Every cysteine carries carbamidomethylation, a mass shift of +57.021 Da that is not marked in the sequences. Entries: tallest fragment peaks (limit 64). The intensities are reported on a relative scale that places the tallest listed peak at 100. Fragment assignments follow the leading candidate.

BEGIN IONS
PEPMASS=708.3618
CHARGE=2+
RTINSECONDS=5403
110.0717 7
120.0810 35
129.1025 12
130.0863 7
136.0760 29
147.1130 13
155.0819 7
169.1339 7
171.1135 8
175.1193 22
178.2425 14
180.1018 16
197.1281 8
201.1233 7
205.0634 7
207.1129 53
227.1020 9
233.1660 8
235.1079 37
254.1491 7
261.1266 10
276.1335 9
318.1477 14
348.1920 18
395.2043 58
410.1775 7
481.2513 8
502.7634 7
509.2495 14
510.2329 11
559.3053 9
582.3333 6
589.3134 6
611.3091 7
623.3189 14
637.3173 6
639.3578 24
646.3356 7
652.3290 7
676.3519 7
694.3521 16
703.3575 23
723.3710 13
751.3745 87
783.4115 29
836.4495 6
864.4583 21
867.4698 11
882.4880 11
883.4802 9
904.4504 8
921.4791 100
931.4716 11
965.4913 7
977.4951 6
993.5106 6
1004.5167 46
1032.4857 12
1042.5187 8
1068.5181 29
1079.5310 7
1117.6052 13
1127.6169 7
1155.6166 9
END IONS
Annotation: 175.1193: y1 +R; 395.2043: y3 +GY; 510.2329: y4 +D; 623.3189: y5 +L; 694.3521: y6 +A; 751.3745: y7 +G; 864.4583: y8 +L; 921.4791: y9 +G; 1068.5181: y10 +M[Oxidation]; 235.1079: b2 +SF; 348.1920: b3 +I; 904.4504: y9-17; 1004.5167: y10-64; 1117.6052: y11-64; 207.1129: a2; 676.3519: precursor-64^2; 171.1135: int(GL); 205.0634: int(M[Oxidation]G); 261.1266: int(IM[Oxidation]); 318.1477: int(IM[Oxidation]G); 120.0810: imm(F); 136.0760: imm(Y)
Proposed peptide: SFIM[Oxidation]GLGALDGYR [highly likely]
Modified residues: oxidation on M4
Molecular formula: C63H98N16O19S
Monoisotopic mass: 1414.6915 Da
Precursor error: +12.4 ppm
Matched intensity: 61%
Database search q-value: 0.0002

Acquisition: Sample from Moorella thermoacetica ATCC 39073. Sample details: strain: ATCC 39073. Proteins were digested with trypsin. Recorded with HCD fragmentation (instrument: Orbitrap Fusion Lumos).